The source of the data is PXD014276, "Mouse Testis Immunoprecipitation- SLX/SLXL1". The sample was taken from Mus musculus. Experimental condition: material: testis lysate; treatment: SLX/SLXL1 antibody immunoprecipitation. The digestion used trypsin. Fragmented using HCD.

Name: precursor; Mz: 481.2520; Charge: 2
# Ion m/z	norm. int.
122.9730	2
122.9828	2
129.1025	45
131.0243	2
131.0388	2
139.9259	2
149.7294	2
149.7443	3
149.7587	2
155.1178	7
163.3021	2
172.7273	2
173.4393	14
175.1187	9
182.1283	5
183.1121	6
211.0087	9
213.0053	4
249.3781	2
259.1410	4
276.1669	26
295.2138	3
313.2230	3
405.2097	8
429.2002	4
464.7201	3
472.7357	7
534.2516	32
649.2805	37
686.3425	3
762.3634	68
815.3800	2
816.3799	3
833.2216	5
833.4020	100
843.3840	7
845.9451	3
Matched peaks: 175.1187 is y_1 +R; 276.1669 is y_2 +T; 405.2097 is y_3 +E; 534.2516 is y_4 +E; 649.2805 is y_5 +D; 762.3634 is y_6 +L; 833.4020 is y_7 +A; 313.2230 is b_3 +KAL; 686.3425 is b_6 +DEE; 259.1410 is y_2-17; 816.3799 is y_7-17; 182.1283 is b_2-18; 183.1121 is b_2-17; 295.2138 is b_3-18; 472.7357 is precursor-17(2+); 429.2002 is int(ALDE)
Top candidate: KALDEETR
Probability: 0.99
Formula: C39H68N12O16
Monoisotopic mass: 960.4876 Da
Mass error: +1.9 ppm
Share of listed intensity explained: 72%
Backbone bonds with an ion: 7 of 7
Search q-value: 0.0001
Protein: Myosin-11 (Myh11, O08638)
Protein positions: 1181-1188
Protein's organism: Mus musculus
Precursor neutral mass: 960.489 Da
Residues the ladder does not order: none